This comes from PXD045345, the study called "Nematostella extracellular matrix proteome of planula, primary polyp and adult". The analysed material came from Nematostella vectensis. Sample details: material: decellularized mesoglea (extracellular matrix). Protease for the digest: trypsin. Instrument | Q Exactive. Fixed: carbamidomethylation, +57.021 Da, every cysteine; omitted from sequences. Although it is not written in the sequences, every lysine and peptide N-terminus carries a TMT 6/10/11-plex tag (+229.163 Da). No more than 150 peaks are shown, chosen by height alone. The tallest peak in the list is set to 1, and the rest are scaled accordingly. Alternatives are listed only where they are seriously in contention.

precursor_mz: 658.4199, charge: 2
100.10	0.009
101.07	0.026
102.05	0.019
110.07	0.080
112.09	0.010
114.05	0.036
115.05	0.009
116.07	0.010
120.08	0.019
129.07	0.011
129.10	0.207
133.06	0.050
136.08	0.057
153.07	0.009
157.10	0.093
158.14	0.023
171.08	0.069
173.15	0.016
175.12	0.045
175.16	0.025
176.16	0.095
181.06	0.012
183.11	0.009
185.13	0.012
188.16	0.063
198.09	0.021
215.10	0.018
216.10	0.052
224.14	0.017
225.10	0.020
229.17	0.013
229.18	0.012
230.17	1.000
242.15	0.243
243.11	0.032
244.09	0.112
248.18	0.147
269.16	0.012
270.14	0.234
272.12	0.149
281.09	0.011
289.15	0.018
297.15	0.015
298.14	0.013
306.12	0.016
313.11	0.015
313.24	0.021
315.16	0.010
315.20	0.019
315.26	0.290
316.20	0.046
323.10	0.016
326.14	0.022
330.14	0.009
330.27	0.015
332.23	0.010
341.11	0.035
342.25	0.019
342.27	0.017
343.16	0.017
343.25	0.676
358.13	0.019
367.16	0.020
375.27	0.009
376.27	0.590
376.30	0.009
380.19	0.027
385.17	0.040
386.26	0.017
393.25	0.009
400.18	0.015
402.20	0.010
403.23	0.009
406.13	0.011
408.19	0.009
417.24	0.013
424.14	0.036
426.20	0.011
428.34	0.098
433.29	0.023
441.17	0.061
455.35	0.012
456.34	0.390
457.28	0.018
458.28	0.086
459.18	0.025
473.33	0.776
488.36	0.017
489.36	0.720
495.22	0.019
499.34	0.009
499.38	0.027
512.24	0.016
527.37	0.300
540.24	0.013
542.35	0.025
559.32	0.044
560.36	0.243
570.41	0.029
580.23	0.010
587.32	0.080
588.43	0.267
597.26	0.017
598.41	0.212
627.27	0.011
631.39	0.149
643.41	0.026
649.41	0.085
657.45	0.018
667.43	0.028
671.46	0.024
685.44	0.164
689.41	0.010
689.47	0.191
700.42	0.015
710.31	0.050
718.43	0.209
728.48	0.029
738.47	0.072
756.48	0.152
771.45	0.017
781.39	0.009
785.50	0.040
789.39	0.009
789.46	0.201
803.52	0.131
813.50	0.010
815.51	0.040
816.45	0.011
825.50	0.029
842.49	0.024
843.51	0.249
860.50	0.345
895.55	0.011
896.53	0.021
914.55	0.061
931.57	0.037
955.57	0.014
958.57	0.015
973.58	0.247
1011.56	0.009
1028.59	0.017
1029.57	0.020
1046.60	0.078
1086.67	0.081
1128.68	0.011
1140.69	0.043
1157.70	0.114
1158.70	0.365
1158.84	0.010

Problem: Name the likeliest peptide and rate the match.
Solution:
- LIAASASPK (0.99)

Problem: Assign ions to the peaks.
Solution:
376.27 → y1
473.33 → y2
560.36 → y3
631.39 → y4
316.20 → y4^2
718.43 → y5
789.46 → y6
860.50 → y7
973.58 → y8
343.25 → b1
456.34 → b2
527.37 → b3
598.41 → b4
685.44 → b5
756.48 → b6
843.51 → b7
542.35 → y3-18
700.42 → y5-18
771.45 → y6-18
842.49 → y7-18
955.57 → y8-18
667.43 → b5-18
738.47 → b6-18
825.50 → b7-18
315.26 → a1
428.34 → a2
499.38 → a3
570.41 → a4
657.45 → a5
728.48 → a6
815.51 → a7
649.41 → precursor-18^2
185.13 → internal IA
343.16 → internal SASP
230.17 → cleaved tag

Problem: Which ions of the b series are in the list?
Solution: b1, b2, b3, b4, b5, b6 and b7.

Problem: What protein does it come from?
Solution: Angiotensin-converting enzyme (NEMVEDRAFT_v1g210990, A7SEG1), residues 102 to 110; number of other genes with the same peptide: 1.